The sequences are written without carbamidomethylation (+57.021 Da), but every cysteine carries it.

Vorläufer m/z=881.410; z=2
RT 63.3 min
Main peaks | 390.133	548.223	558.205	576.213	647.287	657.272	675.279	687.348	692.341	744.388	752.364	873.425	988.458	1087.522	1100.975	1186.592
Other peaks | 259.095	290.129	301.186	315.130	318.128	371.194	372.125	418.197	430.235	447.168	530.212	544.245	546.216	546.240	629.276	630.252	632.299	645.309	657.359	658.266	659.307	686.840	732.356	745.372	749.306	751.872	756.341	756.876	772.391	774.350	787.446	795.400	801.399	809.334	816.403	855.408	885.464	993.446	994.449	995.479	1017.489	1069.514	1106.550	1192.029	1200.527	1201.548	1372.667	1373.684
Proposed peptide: EEMWVVDESNIEGPK
Posterior probability: 99%
Also possible: n/a
Modifications: none | Chemical formula: C76H116N18O28S | Monoisotopic mass: 1760.7927 Da | Matched intensity: 71% | Observed mass: 1760.805 Da | Peptide ends: one end was not made by the enzyme | Stretches of unproven order: N10-I11, G13-K15
Peak labels: 1087.522 = y10+, 988.458 = y9+, 1186.592 = y11+, 675.279 = b5+, 576.213 = b4+, 390.133 = b3+, 558.205 = b4-H2O+, 873.425 = y8+, 744.388 = y7+, 752.364 = y13++, 647.287 = a5+, 657.272 = b5-H2O+, 318.128 = int(MW), 774.350 = b6+, 686.840 = y12++, 546.240 = int(EMWV), 657.359 = y6+, 372.125 = b3-H2O+, 259.095 = b2+, 301.186 = y3+, 447.168 = int(EMW), 430.235 = y4+, 1372.667 = y12+, 1069.514 = y10-H2O+, 290.129 = int(MW-CO), 855.408 = y8-H2O+, 756.341 = b6-H2O+

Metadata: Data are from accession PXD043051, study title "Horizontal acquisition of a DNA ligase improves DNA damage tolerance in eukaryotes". Species sampled: Adineta vaga. Conditions of this sample: material: whole animal soluble protein extract. Digested with trypsin. For these measurements the instrument was timsTOF Pro.